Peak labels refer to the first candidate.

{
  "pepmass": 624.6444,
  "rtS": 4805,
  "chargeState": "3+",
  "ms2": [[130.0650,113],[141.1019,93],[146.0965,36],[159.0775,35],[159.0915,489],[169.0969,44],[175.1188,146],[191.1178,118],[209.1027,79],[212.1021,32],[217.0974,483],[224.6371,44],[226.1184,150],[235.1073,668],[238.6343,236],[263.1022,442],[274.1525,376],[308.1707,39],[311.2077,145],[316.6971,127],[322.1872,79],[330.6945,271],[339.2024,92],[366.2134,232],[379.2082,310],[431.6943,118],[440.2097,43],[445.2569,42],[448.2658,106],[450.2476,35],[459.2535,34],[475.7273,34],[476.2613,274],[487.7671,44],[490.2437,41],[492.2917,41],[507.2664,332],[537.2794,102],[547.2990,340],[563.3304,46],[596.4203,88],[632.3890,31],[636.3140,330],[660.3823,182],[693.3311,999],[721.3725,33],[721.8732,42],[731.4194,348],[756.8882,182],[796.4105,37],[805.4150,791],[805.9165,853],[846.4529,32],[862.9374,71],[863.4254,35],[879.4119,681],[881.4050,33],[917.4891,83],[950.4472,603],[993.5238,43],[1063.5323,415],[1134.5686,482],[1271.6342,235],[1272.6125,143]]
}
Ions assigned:
175.1188  y1 +R
322.1872  y2 +F
379.2082  y3 +G
507.2664  y4 +Q
636.3140  y5 +E
693.3311  y6 +G
879.4119  y7 +W
440.2097  y7(2+)
950.4472  y8 +A
475.7273  y8(2+)
1063.5323  y9 +L
1134.5686  y10 +A
1271.6342  y11 +H
721.3725  y13(2+) +GL
756.8882  y14(2+) +A
805.4150  y15(2+) +P
537.2794  y15(3+)
263.1022  b2 +FD
993.5238  b10
490.2437  y4-NH3
431.6943  y7-NH3(2+)
796.4105  y15-H2O(2+)
235.1073  a2
141.1019  internal-PA-CO
169.0969  internal-PA
209.1027  internal-HA
226.1184  internal-PAG
308.1707  internal-GLH
339.2024  internal-PAGL
476.2613  internal-PAGLH
547.2990  internal-PAGLHA
159.0915  immonium W
721.8732  y13(2+) isotope
805.9165  y15(2+) isotope
Likeliest peptide: FDPAGLHALAWGEQGFR
P(correct): 99%
Other contenders: nothing close
Modified residues: none | Calculated mass: 1870.9115 Da | Error: -0.1 ppm | Matched intensity: 73% | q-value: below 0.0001 | Protein match: TRAP dicarboxylate transporter, DctP subunit (Pden_4715, A1BB82) | Residues: 127-143 | Organism: Paracoccus denitrificans | Order not shown by the fragments: F1-D2, G5-L6

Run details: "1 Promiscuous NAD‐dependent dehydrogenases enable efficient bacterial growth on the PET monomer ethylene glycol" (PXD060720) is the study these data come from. Biological source: Paracoccus denitrificans SD1. Sample conditions: material: cells. The protease here was trypsin. Instrument = Orbitrap Exploris 480; fragmentation = HCD.